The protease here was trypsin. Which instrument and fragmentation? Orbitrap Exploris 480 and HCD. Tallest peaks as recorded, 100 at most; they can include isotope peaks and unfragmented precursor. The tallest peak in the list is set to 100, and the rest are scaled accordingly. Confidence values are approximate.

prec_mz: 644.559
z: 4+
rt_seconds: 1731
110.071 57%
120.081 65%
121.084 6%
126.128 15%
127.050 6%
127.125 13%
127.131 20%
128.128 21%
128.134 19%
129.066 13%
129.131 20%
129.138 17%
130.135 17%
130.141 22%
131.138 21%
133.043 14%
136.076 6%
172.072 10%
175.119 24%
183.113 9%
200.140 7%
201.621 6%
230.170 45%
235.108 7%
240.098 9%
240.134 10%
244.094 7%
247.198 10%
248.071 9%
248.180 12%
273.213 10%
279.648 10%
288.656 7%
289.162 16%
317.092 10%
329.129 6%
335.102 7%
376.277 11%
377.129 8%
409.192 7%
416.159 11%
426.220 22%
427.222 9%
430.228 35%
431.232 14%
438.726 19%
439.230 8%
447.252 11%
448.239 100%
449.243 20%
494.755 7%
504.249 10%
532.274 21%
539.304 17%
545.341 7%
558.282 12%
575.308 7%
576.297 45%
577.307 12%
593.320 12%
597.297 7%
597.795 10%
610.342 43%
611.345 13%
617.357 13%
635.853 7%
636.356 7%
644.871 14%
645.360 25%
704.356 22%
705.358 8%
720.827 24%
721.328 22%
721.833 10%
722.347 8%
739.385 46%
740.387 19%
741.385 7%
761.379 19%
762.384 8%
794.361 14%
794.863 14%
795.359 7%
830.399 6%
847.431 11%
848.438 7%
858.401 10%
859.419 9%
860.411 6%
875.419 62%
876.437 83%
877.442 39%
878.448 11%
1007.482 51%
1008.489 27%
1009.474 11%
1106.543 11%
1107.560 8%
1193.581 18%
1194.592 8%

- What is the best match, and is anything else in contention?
  [+229.1629]-W[+31.9898]QQGNIFSC[+57.0215]SVMHEALHNR (fairly confident)

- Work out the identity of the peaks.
  110.071  Imm-H
120.081  Imm-F
121.084  Imm-F isotope
126.128  tag reporter
127.125  tag reporter
127.131  tag reporter
128.128  tag reporter
128.134  tag reporter
129.131  tag reporter
129.138  tag reporter
130.135  tag reporter
130.141  tag reporter
131.138  tag reporter
133.043  Imm-C(cam)
172.072  internal-GN
175.119  y1
230.170  cleaved tag
235.108  internal-FS
248.071  internal-SC[+57.0215]
289.162  y2
317.092  internal-SC[+57.0215]S-H2O
335.102  internal-SC[+57.0215]S
409.192  y3-NH3
426.220  y3
427.222  y3 isotope
438.726  y7^2+
439.230  y7^2+ isotope
448.239  b1
449.243  b1 isotope
504.249  y8^2+
539.304  y4
558.282  b2-H2O
576.297  b2
593.320  y5-NH3
597.297  y10^2+
597.795  y10^2+ isotope
610.342  y5
611.345  y5 isotope
704.356  b3
705.358  b3 isotope
720.827  y12^2+
721.328  y12^2+ isotope
721.833  y12^2+ 2nd isotope
739.385  y6
740.387  y6 isotope
741.385  y6 2nd isotope
761.379  b4
762.384  b4 isotope
794.361  y13^2+
794.863  y13^2+ isotope
795.359  y13^2+ 2nd isotope
847.431  a5
848.438  a5 isotope
858.401  b5-NH3
859.419  y7-NH3
875.419  b5
876.437  y7
877.442  y7 isotope
878.448  y7 2nd isotope
1007.482  y8
1008.489  y8 isotope
1106.543  y9
1193.581  y10
1194.592  y10 isotope